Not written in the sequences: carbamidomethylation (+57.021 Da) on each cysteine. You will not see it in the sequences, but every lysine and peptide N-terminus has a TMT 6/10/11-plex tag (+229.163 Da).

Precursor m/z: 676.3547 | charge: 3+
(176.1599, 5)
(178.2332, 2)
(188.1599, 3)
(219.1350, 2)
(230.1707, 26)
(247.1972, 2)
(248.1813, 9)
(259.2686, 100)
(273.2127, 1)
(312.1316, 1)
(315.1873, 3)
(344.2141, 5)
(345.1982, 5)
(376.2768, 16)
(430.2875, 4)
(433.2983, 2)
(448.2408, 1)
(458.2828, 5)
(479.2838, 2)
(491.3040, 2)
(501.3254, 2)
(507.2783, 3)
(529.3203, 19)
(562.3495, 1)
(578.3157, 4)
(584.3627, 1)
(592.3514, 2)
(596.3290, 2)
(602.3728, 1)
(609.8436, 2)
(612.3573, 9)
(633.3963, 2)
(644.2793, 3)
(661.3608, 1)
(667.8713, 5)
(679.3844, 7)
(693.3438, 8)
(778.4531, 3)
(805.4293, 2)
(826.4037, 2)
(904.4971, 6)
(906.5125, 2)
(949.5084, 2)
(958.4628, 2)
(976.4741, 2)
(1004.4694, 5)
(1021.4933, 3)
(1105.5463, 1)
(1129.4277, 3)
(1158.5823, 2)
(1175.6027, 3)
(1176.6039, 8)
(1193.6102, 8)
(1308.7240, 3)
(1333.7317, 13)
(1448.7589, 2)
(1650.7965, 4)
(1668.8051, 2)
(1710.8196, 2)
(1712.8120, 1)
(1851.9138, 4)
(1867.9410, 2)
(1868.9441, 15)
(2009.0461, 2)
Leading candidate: NYAN[Deamidated]GRDVQVSTDK selected as M+1, 0.90
Mods: deamidation on N4
Chemical formula: C80[13C]8H142N22[15N]2O30
Calculated monoisotopic mass: 2025.0533 Da
Matched intensity: 29%
Cleavages seen: 11 of 13
Protein's organism: Bacillus subtilis
Order not shown by the fragments: G5-D7
Annotation: 230.1707 whole tag | 344.2141 b1 | 376.2768 y1 | 479.2838 a2 | 491.3040 y2 | 507.2783 b2 | 578.3157 b3 | 592.3514 y3 | 679.3844 y4 | 693.3438 b4 | 778.4531 y5 | 906.5125 y6 | 1004.4694 b7-NH3 | 1021.4933 b7 | 1333.7317 y10 | 1448.7589 y11 | 1650.7965 b13

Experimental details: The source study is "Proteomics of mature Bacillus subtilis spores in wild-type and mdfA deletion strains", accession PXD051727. The biological material was derived from Bacillus subtilis PY79. Conditions of this sample: strain: PY79; material: mature spores; extract: high pH reversed-phase peptide fraction; fraction: 4. enzyme=trypsin. The mass spectrometer used for acquisition was Orbitrap Fusion.